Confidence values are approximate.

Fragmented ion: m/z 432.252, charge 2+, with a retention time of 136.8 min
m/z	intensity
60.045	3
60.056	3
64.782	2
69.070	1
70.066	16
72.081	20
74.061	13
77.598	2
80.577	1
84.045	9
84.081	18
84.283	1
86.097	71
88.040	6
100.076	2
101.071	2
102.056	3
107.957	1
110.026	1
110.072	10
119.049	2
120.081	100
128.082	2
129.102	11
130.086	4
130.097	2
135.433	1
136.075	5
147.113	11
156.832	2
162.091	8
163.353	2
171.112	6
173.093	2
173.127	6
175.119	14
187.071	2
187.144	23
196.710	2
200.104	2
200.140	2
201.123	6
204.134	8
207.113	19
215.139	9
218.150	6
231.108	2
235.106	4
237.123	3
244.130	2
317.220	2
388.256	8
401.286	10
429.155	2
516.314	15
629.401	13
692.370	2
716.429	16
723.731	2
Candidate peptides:
- FSIDLLR: 50%
- FSIDIIR: 50%
Interpreted peaks, assuming the first:
imm. S: 60.05
imm. L/I: 86.10
imm. D: 88.04
imm. F: 120.08
internal SI-CO: 173.13
y1: 175.12
internal SI: 201.12
a2: 207.11
b2: 235.11
y3: 401.29
y4: 516.31
y5: 629.40
y6: 716.43

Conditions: The specimen is from Taeniopygia guttata. Sample details: run type: fraction series; extract: RIPA buffer protein extract, SDS-PAGE in-gel tryptic digest. For digestion, trypsin was used. Instrument = Q Exactive; fragmentation = HCD.